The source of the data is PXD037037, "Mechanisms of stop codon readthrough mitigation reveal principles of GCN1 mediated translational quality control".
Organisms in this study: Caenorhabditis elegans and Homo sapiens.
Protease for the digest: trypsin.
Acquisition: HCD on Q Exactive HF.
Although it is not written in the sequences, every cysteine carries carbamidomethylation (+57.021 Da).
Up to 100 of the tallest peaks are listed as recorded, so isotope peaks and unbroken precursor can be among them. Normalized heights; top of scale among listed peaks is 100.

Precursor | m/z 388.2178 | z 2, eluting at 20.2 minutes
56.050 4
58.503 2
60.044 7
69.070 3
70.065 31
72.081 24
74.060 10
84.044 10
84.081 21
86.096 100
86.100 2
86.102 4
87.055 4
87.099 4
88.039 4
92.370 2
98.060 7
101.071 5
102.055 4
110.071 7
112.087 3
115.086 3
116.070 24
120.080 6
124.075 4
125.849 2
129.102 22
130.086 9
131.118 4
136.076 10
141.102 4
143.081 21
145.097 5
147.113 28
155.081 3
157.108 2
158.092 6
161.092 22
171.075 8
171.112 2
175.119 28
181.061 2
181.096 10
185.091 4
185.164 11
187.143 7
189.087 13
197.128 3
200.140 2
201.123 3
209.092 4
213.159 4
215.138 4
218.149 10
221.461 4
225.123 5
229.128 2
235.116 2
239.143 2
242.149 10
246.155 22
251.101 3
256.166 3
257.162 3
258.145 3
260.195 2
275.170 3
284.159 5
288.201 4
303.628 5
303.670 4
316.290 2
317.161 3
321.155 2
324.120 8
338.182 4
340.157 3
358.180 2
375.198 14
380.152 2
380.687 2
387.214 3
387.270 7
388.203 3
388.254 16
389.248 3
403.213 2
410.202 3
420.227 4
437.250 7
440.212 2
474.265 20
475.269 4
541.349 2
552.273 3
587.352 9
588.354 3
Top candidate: STLVEAR
Confidence: secure
Chemical formula: C32H58N10O12; Monoisotopic mass: 774.4236 Da; Precursor error: -3.2 ppm; Bond coverage: 5 of 6; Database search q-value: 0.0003; Neutral mass: 774.421 Da; Residues whose order the peaks leave open: S1-T2
Marked peaks: 175.119: y1 +R, 246.155: y2 +A, 375.198: y3 +E, 474.265: y4 +V, 587.352: y5 +L, 189.087: b2 +ST, 157.108: y1-H2O, 158.092: y1-NH3, 229.128: y2-NH3, 171.075: b2-H2O, 284.159: b3-H2O, 60.044: a1, 161.092: a2, 72.081: imm V, 74.060: imm T, 84.044: imm E-H2O, 86.096: imm L/I, 102.055: imm E, 112.087: imm R-NH3, 475.269: y4 isotope, 588.354: y5 isotope